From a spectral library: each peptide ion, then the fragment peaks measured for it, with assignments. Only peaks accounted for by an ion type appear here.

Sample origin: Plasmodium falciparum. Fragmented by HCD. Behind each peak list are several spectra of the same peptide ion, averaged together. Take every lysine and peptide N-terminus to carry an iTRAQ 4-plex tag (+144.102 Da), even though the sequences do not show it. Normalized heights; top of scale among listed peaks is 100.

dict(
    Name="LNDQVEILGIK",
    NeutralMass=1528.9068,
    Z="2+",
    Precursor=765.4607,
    MZ=np.array([145.108,215.139,228.134,230.197,243.133,244.093,258.192,274.188,291.215,358.135,372.236,404.299,461.320,487.263,574.405,587.329,615.321,687.488,714.390,756.951,816.530,843.432,915.600,956.516]),
    abundance=np.array([35,6,4,6,6,4,7,4,100,4,8,29,60,75,40,8,42,15,17,5,16,25,7,8]),
    ann=["whole tag","internal-EI-CO","internal-QV","a1","internal-EI","internal-DQ","b1","y1-NH3","y1","internal-NDQ","b2","y2","y3","b3","y4","a4","b4","y5","b5","precursor-NH3^2+","y6","b6","y7","b7"]
)
Certainty: 99%

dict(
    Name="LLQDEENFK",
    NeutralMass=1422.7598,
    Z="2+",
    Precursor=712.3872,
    MZ=np.array([102.055,145.109,230.199,244.094,258.194,291.216,371.280,438.286,499.340,552.330,614.367,681.373,703.880,743.411,810.416,925.444,1036.477,1053.503,1166.588]),
    abundance=np.array([10,63,18,8,34,100,12,31,13,23,22,13,12,8,23,22,13,14,24]),
    ann=["imm(E)","whole tag","a1","internal-QD","b1","y1","b2","y2","b3","y3","b4","y4","precursor-NH3^2+","b5","y5","y6","y7-NH3","y7","y8"]
)
Certainty: 99%